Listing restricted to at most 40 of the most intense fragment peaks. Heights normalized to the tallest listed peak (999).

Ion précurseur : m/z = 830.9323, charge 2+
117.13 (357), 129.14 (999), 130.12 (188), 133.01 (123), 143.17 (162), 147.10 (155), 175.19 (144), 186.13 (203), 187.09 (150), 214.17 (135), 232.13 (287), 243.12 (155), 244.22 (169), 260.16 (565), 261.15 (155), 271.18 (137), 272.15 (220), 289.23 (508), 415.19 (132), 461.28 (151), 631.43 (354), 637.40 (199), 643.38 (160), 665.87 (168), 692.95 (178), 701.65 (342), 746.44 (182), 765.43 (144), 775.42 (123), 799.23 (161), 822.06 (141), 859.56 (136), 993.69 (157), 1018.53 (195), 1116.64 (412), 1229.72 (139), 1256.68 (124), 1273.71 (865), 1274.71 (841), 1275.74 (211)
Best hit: VC(cam)KPTSEIDGINSLK (confidence 0.99)
Elemental formula: C70H121N19O25S
Bonds covered: 6 of 14
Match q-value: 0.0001
Stretches of unproven order: V1-K3, P4-E7, G10-I11, N12-L14
Peaks accounted for:
- y1-H2O, 129.14
- y12, 1273.71
- y12 isotope, 1274.71
- b2 or y2, 260.16
- y6, 631.43
- y13++ or b13++, 701.65
- a2, 232.13
- y12++, 637.40
- y7, 746.44
- y1, 147.10
- y2-NH3 or b2-NH3, 243.12
- y4, 461.28
- precursor-H2O++, 822.06
- y8, 859.56
- y12-NH3, 1256.68

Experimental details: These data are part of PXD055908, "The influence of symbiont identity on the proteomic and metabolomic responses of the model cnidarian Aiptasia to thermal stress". The sample comes from Exaiptasia diaphana. Conditions of this sample: material: host tissue fraction (symbionts removed). Digestion: trypsin. Instrument used: Orbitrap Fusion Lumos. Fragmentation used: HCD. Fragment m/z values are accurate only to about 0.5.